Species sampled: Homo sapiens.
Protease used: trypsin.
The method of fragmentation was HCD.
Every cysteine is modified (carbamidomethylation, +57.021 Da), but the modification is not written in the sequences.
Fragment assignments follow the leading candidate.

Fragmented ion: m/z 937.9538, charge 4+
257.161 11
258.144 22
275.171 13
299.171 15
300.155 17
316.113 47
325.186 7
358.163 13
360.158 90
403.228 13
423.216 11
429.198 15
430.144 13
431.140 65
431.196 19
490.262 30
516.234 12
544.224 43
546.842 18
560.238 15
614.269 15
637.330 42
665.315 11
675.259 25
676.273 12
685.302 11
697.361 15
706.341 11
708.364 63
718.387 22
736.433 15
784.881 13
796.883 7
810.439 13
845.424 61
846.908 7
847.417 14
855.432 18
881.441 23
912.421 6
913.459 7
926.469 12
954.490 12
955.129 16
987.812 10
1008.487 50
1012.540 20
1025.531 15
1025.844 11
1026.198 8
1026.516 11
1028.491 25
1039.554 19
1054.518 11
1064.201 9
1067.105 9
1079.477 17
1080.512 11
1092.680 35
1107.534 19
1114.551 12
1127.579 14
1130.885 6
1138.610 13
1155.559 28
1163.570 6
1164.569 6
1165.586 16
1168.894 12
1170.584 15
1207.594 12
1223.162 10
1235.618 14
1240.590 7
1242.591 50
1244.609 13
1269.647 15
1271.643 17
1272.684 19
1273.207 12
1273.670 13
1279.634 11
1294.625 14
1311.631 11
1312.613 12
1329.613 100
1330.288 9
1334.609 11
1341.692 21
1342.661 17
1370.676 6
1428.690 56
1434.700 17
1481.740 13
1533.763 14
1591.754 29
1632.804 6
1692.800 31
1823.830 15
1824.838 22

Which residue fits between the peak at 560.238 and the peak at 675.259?
The gap is 115.021, which matches aspartate (D), residue mass 115.027.

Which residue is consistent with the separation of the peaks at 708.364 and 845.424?
The residue matching the gap of 137.060 is histidine (H), residue mass 137.059.

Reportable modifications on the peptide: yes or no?
The answer is no.

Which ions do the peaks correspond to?
- y2, 275.171
- y4, 403.228
- y5, 490.262
- y6, 637.330
- y7, 708.364
- y8, 845.424
- y8++, 423.216
- y9, 1008.487
- y10, 1155.559
- y11, 1242.591
- y12, 1329.613
- y12++, 665.315
- y13, 1428.690
- y14, 1591.754
- y15, 1692.800
- y15++, 846.908
- y16, 1823.830
- y16++, 912.421
- y32+++, 1168.894
- b3, 360.158
- b4, 431.196
- b5, 560.238
- b6, 675.259
- y2-H2O, 257.161
- y2-NH3, 258.144
- y13-NH3++, 706.341
- internal LDA, 300.155
- internal DAE, 316.113
- internal EDI, 358.163
- internal LDAE, 429.198
- internal DAED, 431.140
- y16 iso1, 1824.838

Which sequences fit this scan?
MLDAEDIVGTARPDEKAIMTYVSSFYHAFSGAQK
Match probability: 99%

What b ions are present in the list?
b3, b4, b5 and b6.

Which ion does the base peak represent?
The annotation at m/z 1329.613 is y12, which stands for the last 12 residues (SSFYHAFSGAQK), charge 1+.

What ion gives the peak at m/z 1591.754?
At m/z 1591.754: y14, corresponding to the last 14 residues (YVSSFYHAFSGAQK), charge 1+.